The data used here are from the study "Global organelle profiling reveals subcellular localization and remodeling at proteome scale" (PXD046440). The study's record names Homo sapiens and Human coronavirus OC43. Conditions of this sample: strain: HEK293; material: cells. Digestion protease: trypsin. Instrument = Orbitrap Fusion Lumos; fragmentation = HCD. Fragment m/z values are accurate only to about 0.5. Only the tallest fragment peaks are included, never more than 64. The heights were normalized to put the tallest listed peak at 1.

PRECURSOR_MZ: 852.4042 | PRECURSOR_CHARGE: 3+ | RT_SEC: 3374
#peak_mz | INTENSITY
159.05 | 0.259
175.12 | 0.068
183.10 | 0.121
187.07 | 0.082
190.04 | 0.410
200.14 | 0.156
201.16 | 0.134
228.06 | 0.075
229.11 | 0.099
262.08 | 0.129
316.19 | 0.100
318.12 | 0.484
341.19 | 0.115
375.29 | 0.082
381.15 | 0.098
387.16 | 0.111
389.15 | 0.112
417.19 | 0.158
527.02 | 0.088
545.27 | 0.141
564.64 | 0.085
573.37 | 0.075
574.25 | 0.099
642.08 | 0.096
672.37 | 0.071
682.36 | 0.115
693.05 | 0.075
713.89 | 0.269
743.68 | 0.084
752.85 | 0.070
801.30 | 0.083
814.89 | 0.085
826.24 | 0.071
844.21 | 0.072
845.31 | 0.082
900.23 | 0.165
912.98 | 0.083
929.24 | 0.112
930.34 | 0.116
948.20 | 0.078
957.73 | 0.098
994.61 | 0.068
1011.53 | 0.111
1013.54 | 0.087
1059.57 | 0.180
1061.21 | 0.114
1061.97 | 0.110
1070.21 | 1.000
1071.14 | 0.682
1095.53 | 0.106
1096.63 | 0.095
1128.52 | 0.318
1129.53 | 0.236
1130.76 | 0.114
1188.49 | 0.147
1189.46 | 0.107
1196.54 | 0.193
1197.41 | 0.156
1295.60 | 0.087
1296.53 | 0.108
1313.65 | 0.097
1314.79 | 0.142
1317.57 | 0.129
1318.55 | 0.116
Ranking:
  [Acetyl]-M[Oxidation]QVPQDGEDLAGQPWYHGLLSR, 0.99
Calculated monoisotopic mass: 2554.1911 Da
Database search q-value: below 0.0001
Protein's organism: Homo sapiens
Residues whose order the peaks leave open: P4-Q5, G7-L10, G12-Q13, P14-W15, G18-L19
Assigned peaks: 1070.21 is y19^2 | 318.12 is b2 | 190.04 is b1 | 1128.52 is y9 | 159.05 is imm W | 1129.53 is y9 M+1 | 900.23 is y16^2 | 417.19 is b3 | 545.27 is y5 | 262.08 is y2 | 682.36 is y6 | 389.15 is a3 | 957.73 is y17^2 | 1313.65 is y11 | 1013.54 is y8-H2O | 1295.60 is y11-H2O | 845.31 is y7 | 375.29 is y3 | 693.05 is y12^2 | 175.12 is y1